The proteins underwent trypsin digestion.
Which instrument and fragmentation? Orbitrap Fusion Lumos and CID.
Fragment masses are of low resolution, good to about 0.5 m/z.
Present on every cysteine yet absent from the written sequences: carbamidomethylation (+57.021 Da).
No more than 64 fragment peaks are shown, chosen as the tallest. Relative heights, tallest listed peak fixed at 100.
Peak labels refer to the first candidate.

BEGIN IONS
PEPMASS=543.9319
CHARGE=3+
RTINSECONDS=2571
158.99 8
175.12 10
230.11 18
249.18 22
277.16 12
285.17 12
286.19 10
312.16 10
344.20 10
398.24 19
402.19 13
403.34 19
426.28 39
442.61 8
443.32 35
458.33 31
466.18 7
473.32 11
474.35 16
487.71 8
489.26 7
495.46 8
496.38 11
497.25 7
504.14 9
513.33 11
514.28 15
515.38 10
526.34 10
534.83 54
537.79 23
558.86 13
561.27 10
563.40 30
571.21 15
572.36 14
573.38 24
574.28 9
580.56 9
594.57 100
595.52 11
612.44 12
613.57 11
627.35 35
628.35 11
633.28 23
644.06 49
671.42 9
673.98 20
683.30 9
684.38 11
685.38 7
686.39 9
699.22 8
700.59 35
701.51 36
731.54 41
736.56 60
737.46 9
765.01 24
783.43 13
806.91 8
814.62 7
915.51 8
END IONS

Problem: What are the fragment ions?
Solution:
- y1 +R, 175.12
- y2 +H, 312.16
- y5 +GEE, 627.35
- y7 +GV, 783.43
- y8^2 +F, 466.18
- y9^2 +W, 558.86
- y10^2 +A, 594.57
- y11^2 +V, 644.06
- y13^2 +AN, 736.56
- y14^2 +G, 765.01
- b3 +TGA, 230.11
- b4 +N, 344.20
- b5 +V, 443.32
- b6 +A, 514.28
- b5-NH3, 426.28
- y5 13C, 628.35

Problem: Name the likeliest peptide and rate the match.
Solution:
  TGANVAWFGVGEEHR | very strong

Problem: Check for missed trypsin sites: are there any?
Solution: Missed cleavages: none.